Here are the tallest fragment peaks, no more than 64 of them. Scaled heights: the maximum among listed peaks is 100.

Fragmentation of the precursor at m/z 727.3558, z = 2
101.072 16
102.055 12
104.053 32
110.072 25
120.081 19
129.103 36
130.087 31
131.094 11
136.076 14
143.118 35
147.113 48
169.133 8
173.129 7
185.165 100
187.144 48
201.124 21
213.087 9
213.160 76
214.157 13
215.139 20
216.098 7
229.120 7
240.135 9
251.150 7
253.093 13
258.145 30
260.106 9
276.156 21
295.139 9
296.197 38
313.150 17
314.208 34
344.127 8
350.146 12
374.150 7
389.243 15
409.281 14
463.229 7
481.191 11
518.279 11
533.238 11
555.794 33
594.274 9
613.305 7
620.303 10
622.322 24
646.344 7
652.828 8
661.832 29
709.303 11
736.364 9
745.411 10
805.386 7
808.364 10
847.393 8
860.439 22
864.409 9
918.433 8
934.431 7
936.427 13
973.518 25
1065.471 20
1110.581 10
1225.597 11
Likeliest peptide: MPDHLDVQELEK
P(correct): 99%
Formula: C62H100N16O22S
Theoretical neutral mass: 1452.6919 Da
Bonds covered: 11 of 11
Neutral mass: 1452.697 Da
Stretches of unproven order: none
Ions assigned: 147.11 [y1]; 276.16 [y2]; 389.24 [y3]; 518.28 [y4]; 646.34 [y5]; 745.41 [y6]; 860.44 [y7]; 973.52 [y8]; 1110.58 [y9]; 555.79 [y9++]; 1225.60 [y10]; 613.31 [y10++]; 661.83 [y11++]; 344.13 [b3]; 481.19 [b4]; 594.27 [b5]; 709.30 [b6]; 808.36 [b7]; 936.43 [b8]; 1065.47 [b9]; 533.24 [b9++]; 129.10 [y1-H2O]; 130.09 [y1-NH3]; 258.15 [y2-H2O]; 652.83 [y11-H2O++]; 350.15 [int(PDH)]; 463.23 [int(PDHL)]; 101.07 [Imm-Q]; 102.06 [Imm-E]; 104.05 [Imm-M]; 110.07 [Imm-H]

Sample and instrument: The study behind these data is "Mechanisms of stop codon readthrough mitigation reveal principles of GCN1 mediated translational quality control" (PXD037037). Species in the dataset: Caenorhabditis elegans and Homo sapiens. Proteins were proteolysed with trypsin. The instrument in this experiment was Q Exactive HF; ions were fragmented by HCD.